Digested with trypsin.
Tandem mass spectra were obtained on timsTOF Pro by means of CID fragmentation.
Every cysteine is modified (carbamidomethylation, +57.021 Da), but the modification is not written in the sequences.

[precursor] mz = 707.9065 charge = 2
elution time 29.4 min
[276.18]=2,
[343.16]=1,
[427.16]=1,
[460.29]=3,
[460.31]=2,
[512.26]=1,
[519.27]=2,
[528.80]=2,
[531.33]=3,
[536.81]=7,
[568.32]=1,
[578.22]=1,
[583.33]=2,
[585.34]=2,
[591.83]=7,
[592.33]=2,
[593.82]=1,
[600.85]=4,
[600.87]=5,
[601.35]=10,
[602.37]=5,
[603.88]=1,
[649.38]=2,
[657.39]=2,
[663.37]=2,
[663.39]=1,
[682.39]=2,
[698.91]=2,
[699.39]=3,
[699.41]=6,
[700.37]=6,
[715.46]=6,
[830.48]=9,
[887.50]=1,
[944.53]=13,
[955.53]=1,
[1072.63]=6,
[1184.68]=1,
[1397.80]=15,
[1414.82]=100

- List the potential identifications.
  {"TLQKNDIAAAITR": "99%"}

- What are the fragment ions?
  276.18 y2, 460.29 y4, 531.33 y5, 602.37 y6, 715.46 y7, 830.48 y8, 944.53 y9, 1072.63 y10, 536.81 y10^2+, 600.85 y11^2+, 657.39 y12^2+, 585.34 b5, 700.37 b6, 955.53 b9, 591.83 y11-H2O^2+, 592.33 y11-NH3^2+, 568.32 b5-NH3, 698.91 precursor-H2O^2+, 699.39 precursor-NH3^2+, 1414.82 precursor